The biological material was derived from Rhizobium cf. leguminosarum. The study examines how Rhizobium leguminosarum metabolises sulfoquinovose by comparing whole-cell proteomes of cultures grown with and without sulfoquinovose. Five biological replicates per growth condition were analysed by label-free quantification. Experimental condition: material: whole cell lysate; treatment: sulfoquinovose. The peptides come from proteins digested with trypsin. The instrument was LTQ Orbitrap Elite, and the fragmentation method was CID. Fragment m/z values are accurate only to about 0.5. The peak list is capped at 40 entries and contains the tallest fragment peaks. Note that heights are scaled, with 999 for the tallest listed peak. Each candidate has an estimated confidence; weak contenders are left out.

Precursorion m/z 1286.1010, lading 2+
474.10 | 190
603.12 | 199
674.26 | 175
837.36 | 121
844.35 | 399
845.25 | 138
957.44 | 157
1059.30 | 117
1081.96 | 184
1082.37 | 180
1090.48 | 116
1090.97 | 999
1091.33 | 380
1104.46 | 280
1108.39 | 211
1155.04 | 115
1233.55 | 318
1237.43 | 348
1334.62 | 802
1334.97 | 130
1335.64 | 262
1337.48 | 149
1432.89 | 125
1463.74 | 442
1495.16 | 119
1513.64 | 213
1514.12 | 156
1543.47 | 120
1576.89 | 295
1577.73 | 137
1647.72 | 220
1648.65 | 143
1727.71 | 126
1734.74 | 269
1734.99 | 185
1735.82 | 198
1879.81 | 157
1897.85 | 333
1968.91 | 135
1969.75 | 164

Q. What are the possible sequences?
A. DFQPADYSALETEM[+15.9949]LGLAEGELR, 99%

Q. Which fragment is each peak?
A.
| m/z | ion |
|---|---|
| 474.10 | y4+ |
| 603.12 | y5+ |
| 674.26 | y6+ or b6+ |
| 837.36 | b7+ |
| 844.35 | y8+ |
| 845.25 | y8+ isotope |
| 957.44 | y9+ |
| 1081.96 | y20-H2O++ |
| 1090.48 | b10-H2O+ |
| 1090.97 | y20++ |
| 1104.46 | y10+ |
| 1108.39 | b10+ |
| 1155.04 | y21++ |
| 1233.55 | y11+ |
| 1237.43 | b11+ |
| 1334.62 | y12+ |
| 1463.74 | y13+ |
| 1576.89 | y14+ |
| 1577.73 | y14+ isotope |
| 1647.72 | y15+ |
| 1648.65 | y15+ isotope |
| 1727.71 | b15+ |
| 1734.74 | y16+ |
| 1879.81 | b17-H2O+ or y17-H2O+ |
| 1897.85 | y17+ |
| 1968.91 | b18+ |
| 1969.75 | b18+ isotope |

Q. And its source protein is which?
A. Polyribonucleotide nucleotidyltransferase (pnp, A0A154IMA5, Rhizobium leguminosarum), residues 232 to 254 (other genes whose proteins hold it: 1).

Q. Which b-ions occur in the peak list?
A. b7, b10, b11, b15 and b18.

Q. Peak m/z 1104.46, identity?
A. m/z 1104.46 is identified as y10+, representing the last 10 residues (MLGLAEGELR), charge 1+.

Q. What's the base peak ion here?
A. The peak at m/z 1090.97 is assigned to y20++, which represents the last 20 residues (PADYSALETEMLGLAEGELR), charge 2+.